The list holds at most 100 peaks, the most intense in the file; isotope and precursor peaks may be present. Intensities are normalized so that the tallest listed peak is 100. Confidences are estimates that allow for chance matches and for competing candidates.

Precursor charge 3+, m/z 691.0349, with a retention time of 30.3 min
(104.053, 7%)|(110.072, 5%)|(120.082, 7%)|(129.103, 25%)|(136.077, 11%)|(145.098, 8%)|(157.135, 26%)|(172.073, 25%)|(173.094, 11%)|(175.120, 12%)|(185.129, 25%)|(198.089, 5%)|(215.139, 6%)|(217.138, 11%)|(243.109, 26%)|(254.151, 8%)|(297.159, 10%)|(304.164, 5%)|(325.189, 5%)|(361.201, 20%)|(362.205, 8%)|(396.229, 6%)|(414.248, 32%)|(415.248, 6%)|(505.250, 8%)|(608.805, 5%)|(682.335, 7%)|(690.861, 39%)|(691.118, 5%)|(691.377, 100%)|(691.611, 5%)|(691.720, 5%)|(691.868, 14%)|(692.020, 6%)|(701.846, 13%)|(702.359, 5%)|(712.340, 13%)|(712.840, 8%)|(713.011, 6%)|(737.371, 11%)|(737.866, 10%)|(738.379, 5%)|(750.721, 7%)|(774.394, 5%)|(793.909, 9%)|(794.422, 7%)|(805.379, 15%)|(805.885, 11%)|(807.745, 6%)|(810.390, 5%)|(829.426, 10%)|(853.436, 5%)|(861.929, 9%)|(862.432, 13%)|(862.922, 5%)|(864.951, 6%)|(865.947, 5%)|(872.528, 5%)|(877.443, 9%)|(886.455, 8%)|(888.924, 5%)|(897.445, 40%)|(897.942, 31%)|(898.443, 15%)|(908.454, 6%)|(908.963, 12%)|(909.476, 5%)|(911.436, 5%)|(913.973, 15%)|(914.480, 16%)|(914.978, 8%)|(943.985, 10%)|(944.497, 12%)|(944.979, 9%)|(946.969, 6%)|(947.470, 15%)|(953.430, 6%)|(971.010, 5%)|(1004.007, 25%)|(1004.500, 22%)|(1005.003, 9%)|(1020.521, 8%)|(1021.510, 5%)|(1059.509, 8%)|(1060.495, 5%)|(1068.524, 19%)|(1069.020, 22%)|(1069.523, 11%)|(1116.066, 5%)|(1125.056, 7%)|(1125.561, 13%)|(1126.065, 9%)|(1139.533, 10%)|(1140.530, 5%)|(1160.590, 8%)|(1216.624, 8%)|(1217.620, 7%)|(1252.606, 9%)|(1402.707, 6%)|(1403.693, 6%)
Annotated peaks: 175.12 is y1+ +R; 414.25 is y4+ +PAA; 1216.62 is y11+; 608.81 is y11++; 1402.71 is y12+ +W; 701.85 is y12++; 737.37 is y13++ +A; 793.91 is y14++ +L; 864.95 is y16++ +AA; 943.99 is y18++ +AS; 185.13 is b2+ +AL; 829.43 is b16++; 325.19 is b4-H2O+; 396.23 is b5-H2O+; 157.14 is a2+; 415.25 is y4+ isotope; 1217.62 is y11+ isotope
Possible peptides:
1) ALASAALAWGSWQKTDPAAR [99%]
Modified residues: none
Calculated mass: 2070.0647 Da
Intensity explained: 17%
Taxon: Acididesulfobacillus acetoxydans

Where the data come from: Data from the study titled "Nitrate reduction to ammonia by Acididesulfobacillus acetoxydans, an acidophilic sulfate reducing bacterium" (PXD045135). The sample derives from Acididesulfobacillus acetoxydans. Conditions of this sample: strain: DSM 29876; material: cells; medium: anoxic basal medium with glycerol and yeast extract; time: mid-exponential phase; treatment: nitrate as electron acceptor (20 mM nitrate). The proteins underwent trypsin digestion. Which instrument and fragmentation? Orbitrap Exploris 480 and HCD.